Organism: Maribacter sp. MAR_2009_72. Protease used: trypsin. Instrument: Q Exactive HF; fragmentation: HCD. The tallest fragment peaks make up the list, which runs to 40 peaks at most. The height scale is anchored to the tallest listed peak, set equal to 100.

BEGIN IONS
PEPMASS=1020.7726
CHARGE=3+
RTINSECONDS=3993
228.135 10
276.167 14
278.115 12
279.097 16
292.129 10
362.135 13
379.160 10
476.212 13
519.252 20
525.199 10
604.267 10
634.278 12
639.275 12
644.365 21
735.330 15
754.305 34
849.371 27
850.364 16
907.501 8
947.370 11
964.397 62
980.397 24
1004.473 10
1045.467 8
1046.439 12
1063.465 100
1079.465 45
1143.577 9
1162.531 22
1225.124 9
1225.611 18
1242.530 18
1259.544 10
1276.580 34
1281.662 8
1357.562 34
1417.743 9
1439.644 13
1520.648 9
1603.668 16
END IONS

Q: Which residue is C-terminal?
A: R (arginine).

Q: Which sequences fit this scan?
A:
#1 SPYQYDPEVYDYTYNVVDNTDNETR | 99%

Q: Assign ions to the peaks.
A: y2 (276.167), y4 (519.252), y5 (634.278), y6 (735.330), y7 (849.371), y8 (964.397), y9 (1063.465), y10 (1162.531), y11 (1276.580), y12 (1439.644), b4 (476.212), b5 (639.275), b6 (754.305), b8 (980.397), b9 (1079.465), b10 (1242.530), b11 (1357.562), y8-NH3 (947.370), y9-H2O (1045.467), y9-NH3 (1046.439), y11-NH3 (1259.544), b13-H2O (1603.668), internal YN (278.115), internal YD (279.097), internal YQ (292.129), internal TYN (379.160)